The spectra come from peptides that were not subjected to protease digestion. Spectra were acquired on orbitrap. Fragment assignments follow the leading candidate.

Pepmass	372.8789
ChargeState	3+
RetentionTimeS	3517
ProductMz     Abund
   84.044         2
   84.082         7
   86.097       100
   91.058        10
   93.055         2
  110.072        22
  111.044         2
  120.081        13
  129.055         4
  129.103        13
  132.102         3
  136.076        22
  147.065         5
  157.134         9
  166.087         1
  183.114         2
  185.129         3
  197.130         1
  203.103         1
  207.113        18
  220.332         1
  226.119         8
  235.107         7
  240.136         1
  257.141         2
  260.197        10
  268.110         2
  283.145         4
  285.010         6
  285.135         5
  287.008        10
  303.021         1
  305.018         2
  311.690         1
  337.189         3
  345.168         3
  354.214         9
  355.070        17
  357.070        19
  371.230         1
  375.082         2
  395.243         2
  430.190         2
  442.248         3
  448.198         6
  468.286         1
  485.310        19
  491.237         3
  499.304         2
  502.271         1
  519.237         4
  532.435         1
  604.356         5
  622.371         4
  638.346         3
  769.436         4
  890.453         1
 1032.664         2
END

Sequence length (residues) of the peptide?
It has 9 residues.

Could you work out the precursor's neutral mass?
Taking the proton mass 1.00728 off the m/z and then multiplying by 3 gives 1115.615 Da.

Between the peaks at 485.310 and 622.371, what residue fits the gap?
Difference 137.061, in line with histidine (H) (residue mass 137.059).

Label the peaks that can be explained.
y1 +L = 132.102, y2 +K = 260.197, y4 +PQ = 485.310, y5 +H = 622.371, y5++ = 311.690, y6 +F = 769.436, y8++ +AY = 502.271, b2 +IA = 185.129, y3-NH3 = 371.230, y4-NH3 = 468.286, a2 = 157.134, int(AY-CO) = 207.113, int(PQ) = 226.119, int(AY) = 235.107, int(FH-CO) = 257.141, int(FH) = 285.135, int(PQK) = 354.214, int(YFH) = 448.198, int(AYFH) = 519.237, imm. Q-NH3 = 84.044, imm. K-NH3 = 84.082, imm. L/I = 86.097, imm. H = 110.072, imm. F = 120.081, imm. Y = 136.076

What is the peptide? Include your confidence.
IAYFHPQKL
Est. probability: 0.99
Could also be: none